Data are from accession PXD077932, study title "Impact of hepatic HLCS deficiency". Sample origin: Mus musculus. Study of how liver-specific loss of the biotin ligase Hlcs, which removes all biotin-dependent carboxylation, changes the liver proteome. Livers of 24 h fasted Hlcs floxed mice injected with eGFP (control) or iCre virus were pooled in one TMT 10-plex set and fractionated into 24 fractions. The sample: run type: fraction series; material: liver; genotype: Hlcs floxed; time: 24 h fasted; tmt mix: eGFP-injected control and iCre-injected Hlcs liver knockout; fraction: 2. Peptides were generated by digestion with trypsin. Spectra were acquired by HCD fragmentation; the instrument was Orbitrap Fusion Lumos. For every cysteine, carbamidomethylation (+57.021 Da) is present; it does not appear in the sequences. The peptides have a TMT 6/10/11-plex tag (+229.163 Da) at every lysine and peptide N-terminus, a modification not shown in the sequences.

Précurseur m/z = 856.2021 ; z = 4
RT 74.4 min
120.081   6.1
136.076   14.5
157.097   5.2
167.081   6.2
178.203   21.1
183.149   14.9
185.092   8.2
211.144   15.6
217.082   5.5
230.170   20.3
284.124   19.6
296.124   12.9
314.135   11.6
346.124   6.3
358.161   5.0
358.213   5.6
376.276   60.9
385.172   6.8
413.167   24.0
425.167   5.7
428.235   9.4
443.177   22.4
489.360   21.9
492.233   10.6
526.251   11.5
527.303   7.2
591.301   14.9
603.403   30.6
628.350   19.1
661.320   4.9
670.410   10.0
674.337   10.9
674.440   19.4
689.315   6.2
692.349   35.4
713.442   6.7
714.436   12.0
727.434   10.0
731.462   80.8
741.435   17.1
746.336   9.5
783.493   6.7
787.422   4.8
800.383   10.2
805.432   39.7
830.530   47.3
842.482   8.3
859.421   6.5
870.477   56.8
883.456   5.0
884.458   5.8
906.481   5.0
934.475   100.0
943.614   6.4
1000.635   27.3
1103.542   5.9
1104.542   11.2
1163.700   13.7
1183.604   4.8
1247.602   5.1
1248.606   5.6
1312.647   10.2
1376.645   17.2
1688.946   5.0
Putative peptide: M(+15.99)DVTIEPSEEPLFPADELYGIVGANLK [99%]
Elemental formula: C149[13C]8H247N31[15N]2O49S | Error: +0.4 ppm | Explained intensity: 87% | Bonds covered: 17 of 26 | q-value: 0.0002 | From protein: Methylcrotonoyl-CoA carboxylase beta chain, mitochondrial (Mccc2, Q3ULD5) | Taxon: Mus musculus
Interpreted peaks: immonium F at 120.081 | immonium Y at 136.076 | internal VG at 157.097 | internal PS-H2O at 167.081 | internal PL-CO at 183.149 | internal PS at 185.092 | internal PL at 211.144 | internal SE at 217.082 | tag ion at 230.170 | internal PAD at 284.124 | internal EPS-H2O at 296.124 | internal EPS at 314.135 | internal SEE at 346.124 | internal DEL at 358.161 | internal PLF at 358.213 | y(1) at 376.276 | internal PADE at 413.167 | b(2)-CH4SO at 428.235 | internal EPSE at 443.177 | y(2) at 489.360 | b(2) at 492.233 | internal PADEL at 526.251 | b(3)-CH4SO at 527.303 | b(3) at 591.301 | y(3) at 603.403 | b(4)-CH4SO at 628.350 | b(4)-H2O at 674.337 | y(4) at 674.440 | internal PADELY at 689.315 | b(4) at 692.349 | y(5)-NH3 at 714.436 | y(5) at 731.462 | b(5)-CH4SO at 741.435 | b(5)-H2O at 787.422 | b(5) at 805.432 | y(6) at 830.530 | b(6)-CH4SO at 870.477 | a(6) at 906.481 | b(6) at 934.475 | y(7) at 943.614 | y(8) at 1000.635 | y(9) at 1163.700 | b(9)-CH4SO at 1183.604 | b(9) at 1247.602 | b(9) M+1 at 1248.606 | b(10)-CH4SO at 1312.647 | b(10) at 1376.645 | y(14) at 1688.946